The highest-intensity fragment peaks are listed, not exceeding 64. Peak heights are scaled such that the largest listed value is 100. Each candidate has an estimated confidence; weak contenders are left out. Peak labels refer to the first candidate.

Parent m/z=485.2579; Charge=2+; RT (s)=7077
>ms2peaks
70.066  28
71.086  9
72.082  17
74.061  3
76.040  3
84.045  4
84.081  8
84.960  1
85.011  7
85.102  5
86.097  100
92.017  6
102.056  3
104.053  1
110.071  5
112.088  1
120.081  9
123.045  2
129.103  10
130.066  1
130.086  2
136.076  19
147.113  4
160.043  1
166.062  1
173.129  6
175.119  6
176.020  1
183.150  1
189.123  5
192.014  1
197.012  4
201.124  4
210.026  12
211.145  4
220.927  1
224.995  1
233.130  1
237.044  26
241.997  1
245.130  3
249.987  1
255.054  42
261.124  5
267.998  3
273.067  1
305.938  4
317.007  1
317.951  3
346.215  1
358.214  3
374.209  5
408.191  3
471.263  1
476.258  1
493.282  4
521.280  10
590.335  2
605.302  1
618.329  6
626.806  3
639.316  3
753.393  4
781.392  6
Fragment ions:
Imm-P	70.07
y1	76.04
Imm-L/I	86.10
Imm-F	120.08
Imm-Y	136.08
int PL-CO	183.15
y2	189.12
int PL	211.15
int YP-CO	233.13
b2	245.13
int YP	261.12
b3	358.21
int PLY	374.21
int PLYP	471.26
precursor-H2O^2+	476.26
a4	493.28
b4	521.28
a5	590.34
b5	618.33
b6	781.39
Ranked matches:
#1 FPLYPYLG (confidence 98%)
Calculated mass: 968.5008 Da; Error: +0.5 ppm; Bond coverage: 6 of 7; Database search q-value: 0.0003; Neutral mass: 968.501 Da

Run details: Enzymatic digestion was performed using trypsin. What were the spectra measured on? Q Exactive.